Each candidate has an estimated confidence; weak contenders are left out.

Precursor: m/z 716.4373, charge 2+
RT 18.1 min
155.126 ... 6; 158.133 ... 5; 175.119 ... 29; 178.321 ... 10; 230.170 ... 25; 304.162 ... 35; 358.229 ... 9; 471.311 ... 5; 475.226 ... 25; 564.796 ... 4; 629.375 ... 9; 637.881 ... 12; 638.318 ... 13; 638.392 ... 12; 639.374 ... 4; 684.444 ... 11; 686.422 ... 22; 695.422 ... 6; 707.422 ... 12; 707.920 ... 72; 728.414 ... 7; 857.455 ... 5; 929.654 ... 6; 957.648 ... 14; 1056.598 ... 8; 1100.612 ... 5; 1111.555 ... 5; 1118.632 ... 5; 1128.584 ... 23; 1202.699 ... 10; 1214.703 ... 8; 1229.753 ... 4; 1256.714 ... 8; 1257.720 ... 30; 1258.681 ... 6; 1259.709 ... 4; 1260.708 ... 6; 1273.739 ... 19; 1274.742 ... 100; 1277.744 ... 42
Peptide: K[TMT6plex]K[TMT6plex]LEGGGER, 20% / [TMT6plex]-KK[TMT6plex]LEGGGER, 15% / something else, 65%
Too few site-determining ions to place the modification firmly.
Observed mass: 1430.860 Da
Peak identities, taking the likeliest candidate: y(1) 175.119, tag ion 230.170, y(2) 304.162, y(5) 475.226, b(8)^2+ 629.375, prec-NH3^2+ 707.920, a(4) 929.654, b(4) 957.648, y(8)-H2O 1056.598

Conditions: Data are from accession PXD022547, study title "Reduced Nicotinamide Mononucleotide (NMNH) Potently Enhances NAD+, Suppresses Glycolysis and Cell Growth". The specimen is from Homo sapiens. The sample: material: cultured cells. Protease for the digest: trypsin. How were the spectra acquired? On Orbitrap Fusion Lumos, using HCD.